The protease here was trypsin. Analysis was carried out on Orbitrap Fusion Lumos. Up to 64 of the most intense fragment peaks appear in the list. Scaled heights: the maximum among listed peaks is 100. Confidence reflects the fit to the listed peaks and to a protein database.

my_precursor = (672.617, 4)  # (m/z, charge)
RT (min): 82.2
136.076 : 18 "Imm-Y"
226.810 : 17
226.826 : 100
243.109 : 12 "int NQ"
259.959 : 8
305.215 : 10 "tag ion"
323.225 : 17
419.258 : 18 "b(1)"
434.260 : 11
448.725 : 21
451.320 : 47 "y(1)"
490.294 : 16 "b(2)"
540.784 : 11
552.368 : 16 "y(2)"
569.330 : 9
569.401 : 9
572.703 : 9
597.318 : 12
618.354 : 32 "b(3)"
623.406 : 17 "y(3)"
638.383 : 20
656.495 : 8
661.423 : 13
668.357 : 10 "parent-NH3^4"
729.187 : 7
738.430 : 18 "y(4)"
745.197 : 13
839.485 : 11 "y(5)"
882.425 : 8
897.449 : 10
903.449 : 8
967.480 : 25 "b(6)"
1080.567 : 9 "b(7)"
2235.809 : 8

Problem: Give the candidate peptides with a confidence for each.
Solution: [+304.2071]-NAQYDALLNQATQITDATK[+304.2071] (very strong)

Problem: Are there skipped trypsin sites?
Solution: No, none.

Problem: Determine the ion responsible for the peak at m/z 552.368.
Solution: At m/z 552.368 the ion is y(2), which denotes the last 2 residues (TK), charge 1+.